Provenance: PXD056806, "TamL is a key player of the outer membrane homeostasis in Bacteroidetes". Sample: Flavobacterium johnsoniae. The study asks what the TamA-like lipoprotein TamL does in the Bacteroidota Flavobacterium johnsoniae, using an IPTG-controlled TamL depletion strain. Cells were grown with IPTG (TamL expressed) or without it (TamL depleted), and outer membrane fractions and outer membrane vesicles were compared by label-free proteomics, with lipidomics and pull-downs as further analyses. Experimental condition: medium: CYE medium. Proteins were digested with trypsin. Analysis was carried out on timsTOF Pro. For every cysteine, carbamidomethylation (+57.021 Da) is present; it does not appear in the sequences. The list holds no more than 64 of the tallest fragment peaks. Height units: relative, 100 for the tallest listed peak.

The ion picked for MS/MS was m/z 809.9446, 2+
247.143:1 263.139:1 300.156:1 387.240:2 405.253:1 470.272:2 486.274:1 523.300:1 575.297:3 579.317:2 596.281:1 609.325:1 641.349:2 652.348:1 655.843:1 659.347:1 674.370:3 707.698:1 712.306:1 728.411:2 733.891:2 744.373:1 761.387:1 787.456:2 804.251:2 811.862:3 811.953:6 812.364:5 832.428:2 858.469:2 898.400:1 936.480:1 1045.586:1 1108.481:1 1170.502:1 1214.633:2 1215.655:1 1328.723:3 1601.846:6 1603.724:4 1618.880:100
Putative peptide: YKLNNQAIVEAVEK (0.90)
Modifications: none | Calculated mass: 1617.8726 Da | Share of listed intensity explained: 67% | Bonds covered: 6 of 13 | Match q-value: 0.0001 | Taxon: Flavobacterium johnsoniae | Order taken from the database: K2-L3, N4-Q6, E10-K14
Fragment assignments: 387.240 = b3-H2O | 405.253 = b3 | 575.297 = y5 | 655.843 = y12-NH3²⁺ | 674.370 = y6 | 728.411 = y13²⁺ | 744.373 = b6-NH3 | 761.387 = b6 | 787.456 = y7 | 832.428 = b7 | 1214.633 = y11 | 1618.880 = precursor